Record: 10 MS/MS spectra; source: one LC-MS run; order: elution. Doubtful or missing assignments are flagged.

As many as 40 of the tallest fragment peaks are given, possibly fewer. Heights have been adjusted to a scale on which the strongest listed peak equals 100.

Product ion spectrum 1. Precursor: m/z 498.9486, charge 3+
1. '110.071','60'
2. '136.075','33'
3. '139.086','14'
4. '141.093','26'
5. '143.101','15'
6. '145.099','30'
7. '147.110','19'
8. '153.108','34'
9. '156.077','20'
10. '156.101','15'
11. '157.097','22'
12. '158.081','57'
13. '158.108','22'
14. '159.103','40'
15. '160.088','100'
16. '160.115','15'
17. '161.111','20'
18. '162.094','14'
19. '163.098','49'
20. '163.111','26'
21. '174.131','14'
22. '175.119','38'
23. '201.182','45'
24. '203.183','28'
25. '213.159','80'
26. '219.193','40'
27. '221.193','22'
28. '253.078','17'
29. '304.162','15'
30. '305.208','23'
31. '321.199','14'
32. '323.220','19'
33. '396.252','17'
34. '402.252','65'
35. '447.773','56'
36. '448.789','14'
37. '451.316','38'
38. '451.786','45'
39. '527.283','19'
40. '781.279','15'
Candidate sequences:
1. [iTRAQ8plex]-RETFTNLGPR [0.45]
Fragment ions: 175.119 [y1 +R] | 527.283 [b6(2+)]

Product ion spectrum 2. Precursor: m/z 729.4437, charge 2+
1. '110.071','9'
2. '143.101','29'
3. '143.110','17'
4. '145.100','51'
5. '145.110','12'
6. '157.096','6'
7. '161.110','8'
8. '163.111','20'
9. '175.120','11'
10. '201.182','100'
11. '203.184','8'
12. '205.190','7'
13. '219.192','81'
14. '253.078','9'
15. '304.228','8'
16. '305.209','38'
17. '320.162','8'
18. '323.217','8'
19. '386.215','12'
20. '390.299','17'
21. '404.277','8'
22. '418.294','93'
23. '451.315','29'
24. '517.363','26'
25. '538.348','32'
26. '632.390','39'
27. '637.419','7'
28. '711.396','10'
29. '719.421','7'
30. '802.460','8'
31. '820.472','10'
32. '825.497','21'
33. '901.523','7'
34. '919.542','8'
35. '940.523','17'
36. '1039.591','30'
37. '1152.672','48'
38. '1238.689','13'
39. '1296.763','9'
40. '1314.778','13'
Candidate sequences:
1. [iTRAQ8plex]-IVDSTVSK[iTRAQ8plex] with an M+1 precursor [0.99]
Fragment ions: 451.315 [y1 +K[iTRAQ8plex]] | 538.348 [y2 +S] | 637.419 [y3 +V] | 825.497 [y5 +ST] | 940.523 [y6 +D] | 1039.591 [y7 +V] | 418.294 [b1 +[iTRAQ8plex]-I] | 517.363 [b2 +V] | 632.390 [b3 +D] | 719.421 [b4 +S] | 820.472 [b5 +T] | 919.542 [b6 +V] | 802.460 [b5-H2O] | 901.523 [b6-H2O] | 390.299 [a1] | 305.209 [whole tag]

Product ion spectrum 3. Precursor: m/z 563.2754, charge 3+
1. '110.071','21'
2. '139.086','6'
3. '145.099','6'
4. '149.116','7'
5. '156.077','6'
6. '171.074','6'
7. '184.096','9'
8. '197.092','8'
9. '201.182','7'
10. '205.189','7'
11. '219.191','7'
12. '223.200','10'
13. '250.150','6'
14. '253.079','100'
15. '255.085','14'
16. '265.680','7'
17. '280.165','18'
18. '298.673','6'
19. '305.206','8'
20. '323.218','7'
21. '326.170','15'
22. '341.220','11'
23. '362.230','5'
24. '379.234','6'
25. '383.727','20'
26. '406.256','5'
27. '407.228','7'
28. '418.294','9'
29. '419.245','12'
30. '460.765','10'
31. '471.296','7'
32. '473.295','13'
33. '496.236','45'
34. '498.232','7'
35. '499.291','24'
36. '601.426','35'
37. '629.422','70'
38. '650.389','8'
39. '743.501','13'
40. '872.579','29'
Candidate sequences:
1. [iTRAQ8plex]-QYLGALDMDADTA [0.60]
Fragment ions: nothing assigned

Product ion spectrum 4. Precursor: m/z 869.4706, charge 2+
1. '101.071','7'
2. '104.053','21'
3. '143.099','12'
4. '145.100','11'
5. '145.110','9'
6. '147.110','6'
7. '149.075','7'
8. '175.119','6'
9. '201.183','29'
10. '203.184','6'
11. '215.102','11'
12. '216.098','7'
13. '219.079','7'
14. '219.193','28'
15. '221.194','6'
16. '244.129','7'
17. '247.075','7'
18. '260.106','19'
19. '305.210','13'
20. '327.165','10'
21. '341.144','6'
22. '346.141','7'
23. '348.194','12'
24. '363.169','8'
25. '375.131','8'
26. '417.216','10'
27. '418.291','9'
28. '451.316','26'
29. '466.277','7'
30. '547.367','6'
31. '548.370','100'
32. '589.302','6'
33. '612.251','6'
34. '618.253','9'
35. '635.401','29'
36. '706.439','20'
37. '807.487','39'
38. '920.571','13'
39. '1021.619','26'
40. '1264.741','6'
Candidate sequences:
1. VDMQSGVTITASPK[iTRAQ8plex] [0.99]
Fragment ions: 451.316 [y1 +K[iTRAQ8plex]] | 548.370 [y2 +P] | 635.401 [y3 +S] | 706.439 [y4 +A] | 807.487 [y5 +T] | 920.571 [y6 +I] | 1021.619 [y7 +T] | 1264.741 [y10 +SGV] | 215.102 [b2 +VD] | 346.141 [b3 +M] | 618.253 [b6 +QSG] | 216.098 [int(QS)] | 219.079 [int(DM-CO)] | 244.129 [int(SGV)] | 247.075 [int(DM)] | 260.106 [int(MQ)] | 375.131 [int(DMQ)] | 101.071 [imm(Q)] | 104.053 [imm(M)] | 305.210 [whole tag]

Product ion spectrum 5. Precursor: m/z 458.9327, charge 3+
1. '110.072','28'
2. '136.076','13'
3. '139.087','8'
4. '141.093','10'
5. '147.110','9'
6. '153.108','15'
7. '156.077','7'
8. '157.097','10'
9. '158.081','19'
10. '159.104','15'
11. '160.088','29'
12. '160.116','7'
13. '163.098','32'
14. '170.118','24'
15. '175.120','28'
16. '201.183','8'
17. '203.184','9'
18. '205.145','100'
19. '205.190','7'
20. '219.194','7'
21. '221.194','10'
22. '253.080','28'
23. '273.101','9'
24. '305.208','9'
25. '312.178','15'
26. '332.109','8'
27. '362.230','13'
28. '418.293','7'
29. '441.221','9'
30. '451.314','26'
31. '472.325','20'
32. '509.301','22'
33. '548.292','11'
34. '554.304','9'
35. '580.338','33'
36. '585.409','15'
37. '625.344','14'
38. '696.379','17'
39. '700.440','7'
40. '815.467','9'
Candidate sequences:
1. [iTRAQ8plex]-GFAVAAIEHR [0.99]
Fragment ions: 175.120 [y1 +R] | 312.178 [y2 +H] | 441.221 [y3 +E] | 554.304 [y4 +I] | 625.344 [y5 +A] | 696.379 [y6 +A] | 362.230 [b1 +[iTRAQ8plex]-G] | 509.301 [b2 +F] | 580.338 [b3 +A] | 110.072 [imm(H)]

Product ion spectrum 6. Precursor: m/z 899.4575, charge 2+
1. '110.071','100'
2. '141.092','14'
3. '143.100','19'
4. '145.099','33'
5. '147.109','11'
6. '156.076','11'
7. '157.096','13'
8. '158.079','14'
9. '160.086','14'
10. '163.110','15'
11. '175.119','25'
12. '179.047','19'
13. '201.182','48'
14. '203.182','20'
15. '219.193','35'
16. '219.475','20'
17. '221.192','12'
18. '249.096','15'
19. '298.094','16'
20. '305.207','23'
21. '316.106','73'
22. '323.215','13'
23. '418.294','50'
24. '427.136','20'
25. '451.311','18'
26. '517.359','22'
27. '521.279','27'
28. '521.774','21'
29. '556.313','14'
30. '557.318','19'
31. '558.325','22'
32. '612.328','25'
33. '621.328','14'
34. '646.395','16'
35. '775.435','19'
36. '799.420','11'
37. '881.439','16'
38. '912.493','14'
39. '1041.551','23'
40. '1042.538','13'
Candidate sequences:
1. [iTRAQ8plex]-LVEEHEISLQHC[Carbamidomethyl] [0.99]
Fragment ions: 179.047 [y1 +C[Carbamidomethyl]] | 316.106 [y2 +H] | 418.294 [b1 +[iTRAQ8plex]-L] | 517.359 [b2 +V] | 646.395 [b3 +E] | 775.435 [b4 +E] | 912.493 [b5 +H] | 1041.551 [b6 +E] | 521.279 [b6(2+)] | 621.328 [b8(2+) +IS] | 298.094 [y2-H2O] | 427.136 [y3-NH3] | 612.328 [b8-H2O(2+)] | 110.071 [imm(H)] | 305.207 [whole tag]

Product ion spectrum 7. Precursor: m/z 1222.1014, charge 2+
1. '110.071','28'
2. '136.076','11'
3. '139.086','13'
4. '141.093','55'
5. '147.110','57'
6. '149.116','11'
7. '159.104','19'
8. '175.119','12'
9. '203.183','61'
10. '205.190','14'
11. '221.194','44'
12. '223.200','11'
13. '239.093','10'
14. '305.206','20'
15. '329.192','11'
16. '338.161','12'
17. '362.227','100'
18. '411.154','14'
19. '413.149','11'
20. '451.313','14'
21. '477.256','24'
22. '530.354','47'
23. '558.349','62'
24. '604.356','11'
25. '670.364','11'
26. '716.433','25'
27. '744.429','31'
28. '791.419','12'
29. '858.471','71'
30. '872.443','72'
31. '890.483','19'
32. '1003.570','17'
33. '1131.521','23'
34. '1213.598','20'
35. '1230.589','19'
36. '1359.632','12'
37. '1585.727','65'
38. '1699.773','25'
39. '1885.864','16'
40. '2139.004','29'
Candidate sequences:
1. [iTRAQ8plex]-GPVWNPEEVSGDMAGGNLGPR [0.99]
Fragment ions: 175.119 [y1 +R] | 329.192 [y3 +GP] | 670.364 [y7] | 872.443 [y9 +MA] | 1131.521 [y12 +SGD] | 1230.589 [y13 +V] | 1359.632 [y14 +E] | 1585.727 [y16 +PE] | 1699.773 [y17 +N] | 1885.864 [y18 +W] | 362.227 [b1 +[iTRAQ8plex]-G] | 558.349 [b3 +PV] | 744.429 [b4 +W] | 858.471 [b5 +N] | 1213.598 [b8 +PEE] | 530.354 [a3]

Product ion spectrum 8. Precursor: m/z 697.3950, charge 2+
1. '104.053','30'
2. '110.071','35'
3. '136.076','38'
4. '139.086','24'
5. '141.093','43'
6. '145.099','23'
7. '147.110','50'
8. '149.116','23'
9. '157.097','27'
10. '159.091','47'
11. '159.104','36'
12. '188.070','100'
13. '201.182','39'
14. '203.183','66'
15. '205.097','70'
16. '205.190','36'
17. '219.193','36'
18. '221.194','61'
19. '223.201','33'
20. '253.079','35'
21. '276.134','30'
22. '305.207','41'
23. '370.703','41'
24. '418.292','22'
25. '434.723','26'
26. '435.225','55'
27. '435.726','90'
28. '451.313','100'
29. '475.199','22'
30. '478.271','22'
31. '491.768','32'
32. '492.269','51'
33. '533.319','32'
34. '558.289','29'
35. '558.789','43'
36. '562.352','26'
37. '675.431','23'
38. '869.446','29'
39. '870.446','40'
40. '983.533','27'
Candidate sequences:
1. [iTRAQ8plex]-SGIISGGSLDLA [0.40]
Fragment ions: 562.352 [b3 +[iTRAQ8plex]-SGI] | 675.431 [b4 +I]

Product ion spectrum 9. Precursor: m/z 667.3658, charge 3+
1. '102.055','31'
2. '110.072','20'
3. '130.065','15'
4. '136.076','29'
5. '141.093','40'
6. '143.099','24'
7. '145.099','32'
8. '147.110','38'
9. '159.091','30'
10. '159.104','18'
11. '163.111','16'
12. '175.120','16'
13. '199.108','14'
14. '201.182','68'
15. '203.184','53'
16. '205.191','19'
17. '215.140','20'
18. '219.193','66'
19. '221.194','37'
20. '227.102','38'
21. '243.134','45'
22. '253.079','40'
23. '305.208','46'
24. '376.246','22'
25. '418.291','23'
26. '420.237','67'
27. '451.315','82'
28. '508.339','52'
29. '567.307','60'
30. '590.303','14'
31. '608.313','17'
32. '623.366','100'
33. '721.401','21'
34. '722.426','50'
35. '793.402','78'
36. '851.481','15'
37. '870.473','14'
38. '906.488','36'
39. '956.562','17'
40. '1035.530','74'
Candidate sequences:
1. [iTRAQ8plex]-DFPELELEVN[Deamidated]GK[iTRAQ8plex] with an M+1 precursor [0.90]
Fragment ions: 451.315 [y1 +K[iTRAQ8plex]] | 508.339 [y2 +G] | 623.366 [y3 +N[Deamidated]] | 722.426 [y4 +V] | 851.481 [y5 +E] | 420.237 [b1 +[iTRAQ8plex]-D] | 567.307 [b2 +F] | 793.402 [b4 +PE] | 906.488 [b5 +L] | 1035.530 [b6 +E] | 199.108 [int(PE-CO)] | 215.140 [int(EL-CO)] | 227.102 [int(PE)] | 243.134 [int(EL)] | 102.055 [imm(E)]

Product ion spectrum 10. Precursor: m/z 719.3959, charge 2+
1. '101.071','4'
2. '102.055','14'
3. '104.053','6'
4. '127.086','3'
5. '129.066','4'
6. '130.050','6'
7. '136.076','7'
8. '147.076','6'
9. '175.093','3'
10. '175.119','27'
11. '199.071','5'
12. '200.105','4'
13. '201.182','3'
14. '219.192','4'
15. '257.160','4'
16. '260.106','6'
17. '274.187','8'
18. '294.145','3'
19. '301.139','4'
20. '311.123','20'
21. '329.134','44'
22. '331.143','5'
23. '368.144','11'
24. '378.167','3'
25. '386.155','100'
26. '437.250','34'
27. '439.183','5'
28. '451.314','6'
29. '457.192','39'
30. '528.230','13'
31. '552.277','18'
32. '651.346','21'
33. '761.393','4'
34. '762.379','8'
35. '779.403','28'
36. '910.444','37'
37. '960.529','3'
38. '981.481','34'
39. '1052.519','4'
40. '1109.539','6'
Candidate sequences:
1. [iTRAQ8plex]-EAINVELAFQ [0.45]
2. [iTRAQ8plex]-GHERRGHER [0.10]
Fragment ions (top candidate): 147.076 [y1 +Q] | 294.145 [y2 +F] | 960.529 [b6] | 129.066 [y1-H2O] | 130.050 [y1-NH3] | 101.071 [imm(Q)] | 102.055 [imm(E)]

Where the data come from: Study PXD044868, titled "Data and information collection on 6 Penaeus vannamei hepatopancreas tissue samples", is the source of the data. This one is from Penaeus vannamei. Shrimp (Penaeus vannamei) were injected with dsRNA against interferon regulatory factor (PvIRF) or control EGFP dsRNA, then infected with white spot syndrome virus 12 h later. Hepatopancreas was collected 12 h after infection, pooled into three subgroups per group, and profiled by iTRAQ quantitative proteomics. Recorded for this sample: material: hepatopancreas; treatment: white spot syndrome virus infection; time: 12 h post infection. Enzymatic digestion was performed using trypsin. Spectra were acquired on Q Exactive HF.